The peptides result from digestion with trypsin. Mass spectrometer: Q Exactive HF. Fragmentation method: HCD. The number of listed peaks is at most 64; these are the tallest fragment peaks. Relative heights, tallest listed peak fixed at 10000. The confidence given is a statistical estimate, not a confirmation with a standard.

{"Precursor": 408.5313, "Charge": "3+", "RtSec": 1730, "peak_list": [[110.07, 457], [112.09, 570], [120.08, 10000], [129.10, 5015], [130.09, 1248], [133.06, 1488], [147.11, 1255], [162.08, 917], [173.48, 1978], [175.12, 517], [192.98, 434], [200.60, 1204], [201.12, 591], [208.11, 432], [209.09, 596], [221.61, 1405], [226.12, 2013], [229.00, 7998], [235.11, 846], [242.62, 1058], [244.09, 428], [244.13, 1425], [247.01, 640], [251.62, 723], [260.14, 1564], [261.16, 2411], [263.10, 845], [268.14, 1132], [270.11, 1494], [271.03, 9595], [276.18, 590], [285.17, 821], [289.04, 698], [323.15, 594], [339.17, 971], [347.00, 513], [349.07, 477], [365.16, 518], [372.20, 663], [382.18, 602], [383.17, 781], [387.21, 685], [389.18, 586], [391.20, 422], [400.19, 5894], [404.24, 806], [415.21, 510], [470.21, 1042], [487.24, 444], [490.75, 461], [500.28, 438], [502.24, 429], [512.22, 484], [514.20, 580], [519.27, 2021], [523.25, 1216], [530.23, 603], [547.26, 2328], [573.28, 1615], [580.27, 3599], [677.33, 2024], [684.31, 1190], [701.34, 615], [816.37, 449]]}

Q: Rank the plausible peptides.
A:
1) DQRFPGDFNK - confident, 99%

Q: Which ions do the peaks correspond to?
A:
y1: 147.11
y2: 261.16
y4: 523.25
y5: 580.27
y6: 677.33
y6^2+: 339.17
y8^2+: 490.75
b2: 244.09
b3: 400.19
b3^2+: 200.60
b4: 547.26
b6: 701.34
b7: 816.37
y1-18: 129.10
y1-17: 130.09
y2-17: 244.13
y3-17: 391.20
b3-18: 382.18
b3-17: 383.17
b4-17: 530.23
b6-17: 684.31
a3: 372.20
a4: 519.27
internal DF-28: 235.11
internal DF: 263.10
internal PGD: 270.11
internal QR: 285.17
Imm-R-17: 112.09
Imm-F: 120.08

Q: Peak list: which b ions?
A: b2, b3, b4, b6 and b7.

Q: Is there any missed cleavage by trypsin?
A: 1, located after R3.

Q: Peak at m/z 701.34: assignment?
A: The peak at m/z 701.34 is the ion b6, which here means the first 6 residues (DQRFPG), charge 1+.